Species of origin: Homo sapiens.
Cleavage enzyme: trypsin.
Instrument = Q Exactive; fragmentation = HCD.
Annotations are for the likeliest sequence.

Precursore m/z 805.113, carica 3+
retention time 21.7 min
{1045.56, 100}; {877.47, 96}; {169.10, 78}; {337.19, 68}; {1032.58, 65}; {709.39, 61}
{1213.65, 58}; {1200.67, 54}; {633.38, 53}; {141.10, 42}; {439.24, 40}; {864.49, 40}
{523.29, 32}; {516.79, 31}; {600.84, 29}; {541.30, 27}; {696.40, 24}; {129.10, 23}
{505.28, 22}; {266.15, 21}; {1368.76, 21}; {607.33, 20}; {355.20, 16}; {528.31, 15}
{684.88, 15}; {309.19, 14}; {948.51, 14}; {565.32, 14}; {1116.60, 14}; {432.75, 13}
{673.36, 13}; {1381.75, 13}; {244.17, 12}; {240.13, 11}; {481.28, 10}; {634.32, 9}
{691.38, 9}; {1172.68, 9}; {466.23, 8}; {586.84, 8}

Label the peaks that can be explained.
{"129.10": "y1-H2O", "141.10": "internal PA-CO", "169.10": "internal PA", "240.13": "b2-H2O", "244.17": "y2", "266.15": "internal PAP", "337.19": "internal PAPA", "355.20": "y7++", "432.75": "b9++", "439.24": "y9++", "466.23": "internal PAPEA", "481.28": "b10++", "505.28": "internal PAPAPA", "516.79": "b11++", "523.29": "y11++", "528.31": "b5", "541.30": "y5", "565.32": "b12++", "600.84": "b13++", "607.33": "y13++", "684.88": "b15++", "691.38": "y15++", "696.40": "b7", "709.39": "y7", "864.49": "b9", "877.47": "y9", "948.51": "y10", "1032.58": "b11", "1045.56": "y11", "1116.60": "y12", "1172.68": "a13", "1200.67": "b13", "1213.65": "y13", "1368.76": "b15", "1381.75": "y15"}

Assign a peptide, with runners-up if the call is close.
* KEAAKPAPAPAPAPAPAPAPAPEAPK - 0.99

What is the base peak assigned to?
m/z: 1045.56 | Ion: y11 | Description: the last 11 residues (PAPAPAPEAPK), charge 1+

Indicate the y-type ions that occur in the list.
y2, y5, y7, y9, y10, y11, y12, y13 and y15.